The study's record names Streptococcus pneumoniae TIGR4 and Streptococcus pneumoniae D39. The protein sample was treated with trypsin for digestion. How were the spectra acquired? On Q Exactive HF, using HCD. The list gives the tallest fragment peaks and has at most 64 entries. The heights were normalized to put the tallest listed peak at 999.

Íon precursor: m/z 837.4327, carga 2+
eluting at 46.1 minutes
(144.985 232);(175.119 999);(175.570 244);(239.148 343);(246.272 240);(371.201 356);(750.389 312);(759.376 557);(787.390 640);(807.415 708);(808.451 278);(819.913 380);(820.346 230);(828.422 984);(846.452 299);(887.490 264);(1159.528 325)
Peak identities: 175.119 y1 +R, 371.201 b3 +VRD, 787.390 b7, 1159.528 b10 +QED, 750.389 b13 2+ +AIR, 239.148 b2-NH3, 828.422 precursor-H2O 2+
Peptide: VRDLTSDQEDAIRR
How sure: 90%
Mods: none; Calculated mass: 1672.8493 Da; Mass error: +0.9 ppm; Explained intensity: 54%; Bond coverage: 4 of 13; Source protein: Small ribosomal subunit protein uS13 (rpsM, Q04ML3); Precursor neutral mass: 1672.851 Da